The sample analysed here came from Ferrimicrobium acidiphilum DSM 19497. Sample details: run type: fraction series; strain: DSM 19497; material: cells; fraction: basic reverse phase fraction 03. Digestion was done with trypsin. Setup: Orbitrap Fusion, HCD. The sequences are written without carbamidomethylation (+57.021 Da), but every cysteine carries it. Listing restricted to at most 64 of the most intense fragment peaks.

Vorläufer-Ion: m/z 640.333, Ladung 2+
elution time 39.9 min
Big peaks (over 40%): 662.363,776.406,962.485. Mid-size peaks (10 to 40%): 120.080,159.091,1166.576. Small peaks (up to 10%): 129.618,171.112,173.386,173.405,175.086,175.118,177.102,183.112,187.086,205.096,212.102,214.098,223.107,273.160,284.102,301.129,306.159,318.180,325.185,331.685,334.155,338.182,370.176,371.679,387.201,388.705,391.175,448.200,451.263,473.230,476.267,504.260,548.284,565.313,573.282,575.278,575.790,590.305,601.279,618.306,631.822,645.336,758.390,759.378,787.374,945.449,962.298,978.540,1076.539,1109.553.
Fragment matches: y1 +R 175.118, y2 +Y 338.182, y3 +I 451.263, y4 +N 565.313, y5 +P 662.363, y5++ 331.685, y6 +N 776.406, y6++ 388.705, y7 +W 962.485, y8 +F 1109.553, y9 +G 1166.576, b2 +IG 171.112, b3 +F 318.180, b4 +W 504.260, b5 +N 618.306, y4-NH3 548.284, y5-NH3 645.336, y6-NH3 759.378, y7-NH3 945.449, y7-NH3++ 473.230, y9-NH3++ 575.278, b5-NH3 601.279, a4 476.267, a5 590.305, precursor-NH3++ 631.822, int. GF-CO 177.102, int. GF 205.096, int. NP 212.102, int. WN 301.129, int. FW-CO 306.159, int. PNI 325.185, int. FW 334.155, int. GFW 391.175, int. FWN 448.200, imm F 120.080, imm W 159.091
Peptide: IGFWNPNIYR
Estimated probability: 0.99
Modifications: none | Theoretical neutral mass: 1278.6509 Da | Intensity explained: 90% | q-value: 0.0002 | Residues the ladder does not order: none